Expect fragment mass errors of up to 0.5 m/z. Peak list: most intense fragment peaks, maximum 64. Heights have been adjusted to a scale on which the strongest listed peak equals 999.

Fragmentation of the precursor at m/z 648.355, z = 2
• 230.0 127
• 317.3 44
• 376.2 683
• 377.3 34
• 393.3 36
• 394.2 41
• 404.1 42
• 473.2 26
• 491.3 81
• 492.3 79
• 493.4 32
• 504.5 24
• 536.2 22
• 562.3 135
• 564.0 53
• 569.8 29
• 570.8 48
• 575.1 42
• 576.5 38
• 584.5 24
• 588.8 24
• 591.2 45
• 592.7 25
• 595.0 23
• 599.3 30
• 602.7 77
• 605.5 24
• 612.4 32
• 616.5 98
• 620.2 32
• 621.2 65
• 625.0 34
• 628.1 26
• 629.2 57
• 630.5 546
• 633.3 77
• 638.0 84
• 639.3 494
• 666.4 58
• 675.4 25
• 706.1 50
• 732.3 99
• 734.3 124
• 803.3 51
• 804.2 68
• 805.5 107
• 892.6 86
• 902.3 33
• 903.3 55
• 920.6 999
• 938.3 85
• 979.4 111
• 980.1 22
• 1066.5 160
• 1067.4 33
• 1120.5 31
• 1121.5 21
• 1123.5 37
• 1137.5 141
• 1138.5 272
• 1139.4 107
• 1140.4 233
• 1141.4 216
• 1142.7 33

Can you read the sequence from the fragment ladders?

The neutral mass is 1294.695 Da for the 2+ precursor at m/z 648.355.

Here is the y series, read from the C-terminus and starting from water plus a proton (19.018):
y2 491.3: +472.3 = a gap that fits D + K(+229.16) (order open)
y3 562.3: +71.0 = A
y4 675.4: +113.1 = L/I
y5 732.3: +56.9 = G
y6 892.6: +160.3 = C(+57.02)
y7 979.4: +86.8 = S
Difference between MH+ and the last y ion: 316.3 = S with the terminal +229.16

b series, N-terminal residue first, counted from a proton (1.007):
b1 317.3: +316.3 = S with the terminal +229.16
b2 404.1: +86.8 = S
b4 621.2: +217.1 = a gap that fits C(+57.02) + G (order open)
b5 734.3: +113.1 = L/I
b6 805.5: +71.2 = A
b7 920.6: +115.1 = D
The whole peptide (MH+ - H2O) lies 357.1 above the last b ion, matching K(+229.16)

The peptide that matches is (tmt)-SSC(cam)GLADK(tmt), with a calculated mass of 1294.696 Da. Note that the steps do not separate L from I.

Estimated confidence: 0.99
Labelled peaks: 317.3 b1 | 376.2 y1 or a2 | 404.1 b2 | 473.2 y2-H2O | 491.3 y2 | 536.2 a3 | 562.3 y3 | 621.2 b4 | 639.3 parent-H2O^2+ | 675.4 y4 | 732.3 y5 | 734.3 b5 | 805.5 b6 | 892.6 y6 | 902.3 b7-H2O | 920.6 b7 | 979.4 y7